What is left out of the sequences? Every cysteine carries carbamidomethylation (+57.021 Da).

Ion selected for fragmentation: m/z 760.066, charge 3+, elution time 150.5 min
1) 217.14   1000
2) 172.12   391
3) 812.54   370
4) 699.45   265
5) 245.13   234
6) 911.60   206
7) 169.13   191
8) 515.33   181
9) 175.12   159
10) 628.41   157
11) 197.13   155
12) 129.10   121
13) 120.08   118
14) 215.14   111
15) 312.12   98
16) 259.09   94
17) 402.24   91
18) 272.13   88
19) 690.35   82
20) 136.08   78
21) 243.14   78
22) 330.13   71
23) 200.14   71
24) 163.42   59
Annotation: 175.12 y1 | 215.14 internal LE-28 | 217.14 a2 | 243.14 internal LE | 245.13 b2 | 259.09 internal EE | 272.13 y2-17 | 312.12 internal EEA-18 | 330.13 internal EEA | 402.24 y3 | 515.33 y4 | 628.41 y5 | 699.45 y6 | 812.54 y7 | 911.60 y8
Peptide call: MLEEAANIEDNHVIAIILNR [90%]
Modifications: none | Theoretical neutral mass: 2277.1787 Da | Intensity explained: 72% | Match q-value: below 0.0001 | Protein match: Undecaprenyl-phosphate 4-deoxy-4-formamido-L-arabinose transferase (arnC, B4ETL6) | Precursor neutral mass: 2277.176 Da

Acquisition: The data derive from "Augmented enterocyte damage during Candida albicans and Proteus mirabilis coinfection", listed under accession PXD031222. Species in the dataset: Candida albicans and Proteus mirabilis HI4320. The sample: strain: HI4320; medium: KBM cell culture medium; treatment: none (unconditioned medium); time: 5 h. Protease used: trypsin. Data acquired on Q Exactive HF.